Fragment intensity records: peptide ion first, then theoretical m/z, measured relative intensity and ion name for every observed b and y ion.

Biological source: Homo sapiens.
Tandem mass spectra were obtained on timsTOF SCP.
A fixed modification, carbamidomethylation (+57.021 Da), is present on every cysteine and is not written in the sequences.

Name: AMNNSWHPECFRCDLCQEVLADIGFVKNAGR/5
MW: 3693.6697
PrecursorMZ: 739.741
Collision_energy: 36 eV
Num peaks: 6
417.220 49 y4
431.171 95 b4
644.384 78 y6
791.452 87 y7
848.474 100 y8
961.558 73 y9

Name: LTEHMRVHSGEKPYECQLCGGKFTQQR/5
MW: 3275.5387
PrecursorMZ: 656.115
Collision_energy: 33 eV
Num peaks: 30
241.124 36 b4(2+)
303.178 36 y2
431.236 52 y3
461.249 56 y8(2+)
481.241 82 b4
502.758 69 b8(2+)
532.284 68 y4
541.264 66 y9(2+)
546.274 37 b9(2+)
574.785 49 b10(2+)
597.806 100 y10(2+)
639.306 24 b11(2+)
661.835 30 y11(2+)
679.352 57 y5
703.354 82 b12(2+)
741.851 66 y12(2+)
751.880 80 b13(2+)
768.382 66 b6
806.372 38 y13(2+)
807.447 15 y6
864.469 7 y7
867.451 7 b7
887.904 51 y14(2+)
897.933 30 b15(2+)
921.490 40 y8
936.430 54 y15(2+)
977.949 45 b16(2+)
1004.509 8 b8
1081.521 7 y9
1194.605 23 y10

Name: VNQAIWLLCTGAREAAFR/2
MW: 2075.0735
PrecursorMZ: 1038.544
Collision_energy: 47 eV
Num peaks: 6
342.177 100 b3
413.214 48 b4
464.262 46 y4
526.298 54 b5
593.304 62 y5
877.464 65 y8

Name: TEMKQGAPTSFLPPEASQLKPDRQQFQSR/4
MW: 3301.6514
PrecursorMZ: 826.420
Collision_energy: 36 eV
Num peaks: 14
362.138 16 b3
397.201 71 y6(2+)
581.292 64 y9(2+)
589.779 49 b11(2+)
618.292 47 b5
646.321 42 b12(2+)
694.848 55 b13(2+)
746.350 100 b7
844.945 46 y14(2+)
949.496 52 y7
957.993 37 y16(2+)
1006.519 71 y17(2+)
1063.061 72 y18(2+)
1291.635 13 b12

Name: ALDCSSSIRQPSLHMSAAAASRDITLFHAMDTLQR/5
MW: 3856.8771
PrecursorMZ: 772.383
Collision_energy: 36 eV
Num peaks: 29
300.155 34 b3
303.178 25 y2
460.186 31 b4
486.240 76 y8(2+)
517.309 57 y4
559.767 62 b10(2+)
559.774 39 y9(2+)
616.316 36 y10(2+)
632.336 100 y5
634.250 18 b6
666.840 62 y11(2+)
721.282 19 b7
763.377 65 y6
776.880 97 b14(2+)
834.366 5 b8
834.414 47 y7
842.401 40 b15(2+)
858.946 45 y14(2+)
885.917 32 b16(2+)
902.462 13 y15(2+)
921.435 5 b17(2+)
971.473 27 y8
973.499 33 y17(2+)
990.467 28 b9
1044.536 31 y19(2+)
1088.052 27 y20(2+)
1118.541 5 y9
1222.102 26 y22(2+)
1302.611 15 b12

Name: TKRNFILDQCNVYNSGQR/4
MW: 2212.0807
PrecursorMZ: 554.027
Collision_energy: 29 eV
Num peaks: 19
360.199 9 y3
380.727 43 b6(2+)
437.269 56 b7(2+)
447.231 46 y4
494.782 37 b8(2+)
500.294 25 b4
558.812 39 b9(2+)
561.274 78 y5
638.827 35 b10(2+)
647.362 40 b5
695.848 47 b11(2+)
724.337 100 y6
745.383 30 b12(2+)
760.446 57 b6
823.406 12 y7
873.531 28 b7
937.449 25 y8
988.557 5 b8
1116.616 19 b9